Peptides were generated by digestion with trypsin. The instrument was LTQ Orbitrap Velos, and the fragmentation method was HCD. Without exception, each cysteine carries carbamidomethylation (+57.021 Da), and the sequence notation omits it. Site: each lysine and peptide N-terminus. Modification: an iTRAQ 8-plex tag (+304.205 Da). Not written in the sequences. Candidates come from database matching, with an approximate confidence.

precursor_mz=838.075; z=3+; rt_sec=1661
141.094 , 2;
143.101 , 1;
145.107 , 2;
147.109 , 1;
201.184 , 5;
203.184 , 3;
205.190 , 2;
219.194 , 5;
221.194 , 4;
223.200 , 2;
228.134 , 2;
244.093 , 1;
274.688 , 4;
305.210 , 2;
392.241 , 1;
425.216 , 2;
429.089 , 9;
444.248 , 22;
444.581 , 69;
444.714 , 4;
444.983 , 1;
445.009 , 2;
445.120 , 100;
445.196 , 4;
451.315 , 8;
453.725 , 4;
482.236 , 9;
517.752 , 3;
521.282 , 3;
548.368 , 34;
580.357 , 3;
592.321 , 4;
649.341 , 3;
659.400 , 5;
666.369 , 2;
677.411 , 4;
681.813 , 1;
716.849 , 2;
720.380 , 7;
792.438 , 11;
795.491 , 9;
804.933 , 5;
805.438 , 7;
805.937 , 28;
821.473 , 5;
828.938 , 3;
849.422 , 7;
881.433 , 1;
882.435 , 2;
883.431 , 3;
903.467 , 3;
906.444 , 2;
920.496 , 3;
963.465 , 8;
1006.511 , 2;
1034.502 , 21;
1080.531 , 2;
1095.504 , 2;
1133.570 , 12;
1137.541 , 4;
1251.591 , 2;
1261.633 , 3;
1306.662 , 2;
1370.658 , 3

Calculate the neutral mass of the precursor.
2511.203 Da, where the mass equals 3 times (m/z − 1.00728).

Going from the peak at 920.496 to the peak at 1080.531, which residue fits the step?
The interval measures 160.035 and matches cysteine (C) with carbamidomethylation, residue mass 160.031.

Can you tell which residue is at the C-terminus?
K, that is, lysine.

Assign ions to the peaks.
y1 +K	451.32
y2 +P	548.37
y2^2	274.69
y3 +E	677.41
y4 +D	792.44
y5 +Q	920.50
y6 +C	1080.53
y7 +G	1137.54
y8 +N	1251.59
b1 +S	392.24
b2 +E	521.28
b3 +A	592.32
b4 +G	649.34
b5 +A	720.38
b6 +E	849.42
b7 +G	906.44
b8 +G	963.47
b9 +A	1034.50
b10 +V	1133.57
b11 +Q	1261.63
y3-H2O	659.40
y5-NH3	903.47
y9-NH3^2	681.81
a9	1006.51
int GAV	228.13
int EGG	244.09
tag ion	305.21

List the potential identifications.
SEAGAEGGAVQNGCQDEPK
Match confidence: 99%

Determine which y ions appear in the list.
y1, y2, y3, y4, y5, y6, y7 and y8.

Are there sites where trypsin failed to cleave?
Zero missed sites.

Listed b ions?
b1, b2, b3, b4, b5, b6, b7, b8, b9, b10 and b11.